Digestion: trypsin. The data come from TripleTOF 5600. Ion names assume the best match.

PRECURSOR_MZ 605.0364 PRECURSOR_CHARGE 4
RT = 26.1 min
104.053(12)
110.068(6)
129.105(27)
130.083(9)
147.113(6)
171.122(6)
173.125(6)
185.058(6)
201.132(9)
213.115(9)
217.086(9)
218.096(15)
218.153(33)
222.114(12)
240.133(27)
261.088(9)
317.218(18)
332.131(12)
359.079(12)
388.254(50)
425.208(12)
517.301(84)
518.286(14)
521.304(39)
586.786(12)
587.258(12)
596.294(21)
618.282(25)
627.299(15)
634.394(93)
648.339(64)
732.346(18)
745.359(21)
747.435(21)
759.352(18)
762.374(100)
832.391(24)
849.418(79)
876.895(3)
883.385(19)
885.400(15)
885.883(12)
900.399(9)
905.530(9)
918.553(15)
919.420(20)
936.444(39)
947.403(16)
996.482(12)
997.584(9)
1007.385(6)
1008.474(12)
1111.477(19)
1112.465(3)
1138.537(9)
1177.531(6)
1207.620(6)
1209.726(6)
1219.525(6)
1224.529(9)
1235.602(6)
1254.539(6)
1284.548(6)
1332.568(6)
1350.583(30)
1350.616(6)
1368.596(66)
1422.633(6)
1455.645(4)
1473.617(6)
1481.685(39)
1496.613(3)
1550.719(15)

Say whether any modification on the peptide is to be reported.
Nope.

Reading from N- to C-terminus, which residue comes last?
Residue: lysine (K).

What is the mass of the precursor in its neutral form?
2416.116 Da, i.e. (m/z − 1.00728) × 4.

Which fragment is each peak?
y1 +K = 147.113; y2 +A = 218.153; y3 +V = 317.218; y4 +A = 388.254; y5 +E = 517.301; y6 +M = 648.339; y7 +N = 762.374; y8 +S = 849.418; y8(2+) = 425.208; y9 +S = 936.444; b9 = 1138.537; b10(2+) +D = 627.299; b11 +D = 1368.596; b12 +L = 1481.685; b15(2+) +SSN = 885.400; y7-NH3 = 745.359; y8-NH3 = 832.391; y9-NH3 = 919.420; b2-H2O = 240.133; b10-H2O(2+) = 618.282; b11-H2O = 1350.583; b12-H2O(2+) = 732.346; b13-H2O = 1550.719; b15-NH3(2+) = 876.895; internal ME = 261.088; imm(M) = 104.053

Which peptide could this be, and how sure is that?
EKSEYKMEIDDLSSNMEAVAK
Chance of being right: 99%
Other candidates: none

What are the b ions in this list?
b9, b10, b11, b12 and b15.

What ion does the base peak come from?
m/z 762.374 is y7: the last 7 residues (NMEAVAK), charge 1+.

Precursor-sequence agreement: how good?
Theoretical m/z = 605.0357, thus error = +1.1 ppm.